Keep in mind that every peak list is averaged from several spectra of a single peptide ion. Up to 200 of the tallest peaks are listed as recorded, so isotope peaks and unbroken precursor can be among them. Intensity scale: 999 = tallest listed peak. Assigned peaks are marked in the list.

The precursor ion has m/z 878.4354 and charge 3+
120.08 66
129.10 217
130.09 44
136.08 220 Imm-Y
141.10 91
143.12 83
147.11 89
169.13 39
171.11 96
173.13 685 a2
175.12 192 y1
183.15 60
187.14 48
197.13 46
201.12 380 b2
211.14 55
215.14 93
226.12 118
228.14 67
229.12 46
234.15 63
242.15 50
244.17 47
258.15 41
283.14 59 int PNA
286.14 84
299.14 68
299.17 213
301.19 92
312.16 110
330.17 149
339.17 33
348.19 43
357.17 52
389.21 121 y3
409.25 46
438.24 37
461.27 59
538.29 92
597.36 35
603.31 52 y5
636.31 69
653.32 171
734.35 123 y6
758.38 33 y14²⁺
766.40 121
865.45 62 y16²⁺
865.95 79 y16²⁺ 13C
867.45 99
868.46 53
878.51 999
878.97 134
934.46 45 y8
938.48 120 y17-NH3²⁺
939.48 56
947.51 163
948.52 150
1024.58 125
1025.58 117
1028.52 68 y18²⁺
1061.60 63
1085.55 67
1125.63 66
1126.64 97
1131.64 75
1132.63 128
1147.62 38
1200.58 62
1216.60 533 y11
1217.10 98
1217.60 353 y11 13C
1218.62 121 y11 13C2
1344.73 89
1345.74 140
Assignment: TVVDYYYLTGNKPNATVMVDVDR - near certain, 99%
Mods: none
Formula: C117H181N29O38S
Explained intensity: 36%
Bonds covered: 10 of 22
Protein match: Pyrimidine-specific ribonucleoside hydrolase RihA (rihA, P41409)
Location: 274-296
Taxon: Escherichia coli
Order not fixed by the main ion series: T1-V2, V3-Y5, L8-T9, G10-K12, P13-A15, T16-V17, V19-D20, V21-D22

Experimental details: The sample originates from Escherichia coli. Fragmentation: HCD.